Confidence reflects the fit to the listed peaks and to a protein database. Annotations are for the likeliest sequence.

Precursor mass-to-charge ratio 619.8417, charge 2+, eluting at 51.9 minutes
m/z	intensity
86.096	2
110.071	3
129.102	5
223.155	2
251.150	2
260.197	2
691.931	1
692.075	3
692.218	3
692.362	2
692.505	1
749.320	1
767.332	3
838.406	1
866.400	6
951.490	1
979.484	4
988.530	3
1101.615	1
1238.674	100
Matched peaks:
* 260.197 = y2
* 988.530 = y9
* 1101.615 = y10
* 251.150 = b2
* 767.332 = b7
* 866.400 = b8
* 979.484 = b9
* 749.320 = b7-H2O
* 223.155 = a2
* 838.406 = a8
* 951.490 = a9
* 1238.674 = precursor
* 86.096 = Imm-L/I
* 110.071 = Imm-H
Best candidate: HLDENTGVIKL (0.99)
Formula: C54H91N15O18 | Bond coverage: 5 of 10 | Organism: Homo sapiens | Precursor neutral mass: 1237.669 Da

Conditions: Source species: Homo sapiens. The sample: run type: fraction series; strain: SK-N-MC expressing HLA-A*02:01; material: cells; health: Ewing sarcoma; treatment: untreated; extract: HLA class I peptides (bb7.2 immunoprecipitation); fraction: 1. Take into account that no protease digestion was applied to these peptides. The experiment used Orbitrap Fusion as its mass spectrometer.